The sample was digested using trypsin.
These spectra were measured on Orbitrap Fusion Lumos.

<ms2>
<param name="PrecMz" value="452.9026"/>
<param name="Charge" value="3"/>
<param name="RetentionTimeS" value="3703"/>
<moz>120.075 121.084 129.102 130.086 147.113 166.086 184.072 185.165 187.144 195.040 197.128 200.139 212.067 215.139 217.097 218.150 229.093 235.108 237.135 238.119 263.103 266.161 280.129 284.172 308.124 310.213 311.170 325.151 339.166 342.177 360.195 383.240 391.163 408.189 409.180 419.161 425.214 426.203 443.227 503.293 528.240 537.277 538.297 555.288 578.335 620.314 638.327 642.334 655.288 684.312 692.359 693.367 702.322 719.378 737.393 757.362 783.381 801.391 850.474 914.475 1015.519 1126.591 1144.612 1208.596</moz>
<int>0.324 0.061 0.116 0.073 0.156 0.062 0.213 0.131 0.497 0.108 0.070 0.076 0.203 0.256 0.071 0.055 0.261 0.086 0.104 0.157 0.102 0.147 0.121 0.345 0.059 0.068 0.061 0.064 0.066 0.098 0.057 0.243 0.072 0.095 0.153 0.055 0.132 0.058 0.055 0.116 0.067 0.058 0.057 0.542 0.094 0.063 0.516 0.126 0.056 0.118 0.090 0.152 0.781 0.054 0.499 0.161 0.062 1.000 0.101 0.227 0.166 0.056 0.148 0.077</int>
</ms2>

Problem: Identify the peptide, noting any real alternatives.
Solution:
1. NNLTIVM(ox)GDVHK (confidence 0.99)

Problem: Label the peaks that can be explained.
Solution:
- y1, 147.113
- y2, 284.172
- y3, 383.240
- y5, 555.288
- y6, 702.322
- y7, 801.391
- y8, 914.475
- y9, 1015.519
- b2, 229.093
- b3, 342.177
- b4, 443.227
- y1-H2O, 129.102
- y1-NH3, 130.086
- y2-H2O, 266.161
- y5-H2O, 537.277
- y6-CH4SO, 638.327
- y6-H2O, 684.312
- y7-CH4SO, 737.393
- y7-H2O, 783.381
- y8-CH4SO, 850.474
- b2-NH3, 212.067
- b3-NH3, 325.151
- b4-H2O, 425.214
- b5-H2O, 538.297
- internal LT-CO, 187.144
- internal LT-H2O, 197.128
- internal LT, 215.139
- internal VH, 237.135
- internal IVM(ox), 360.195
- internal GDVH, 409.180
- internal VM(ox)GD, 419.161

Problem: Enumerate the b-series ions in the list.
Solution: b2, b3 and b4.

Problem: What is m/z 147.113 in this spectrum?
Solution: m/z 147.113 = y1; the last residue (K), charge 1+.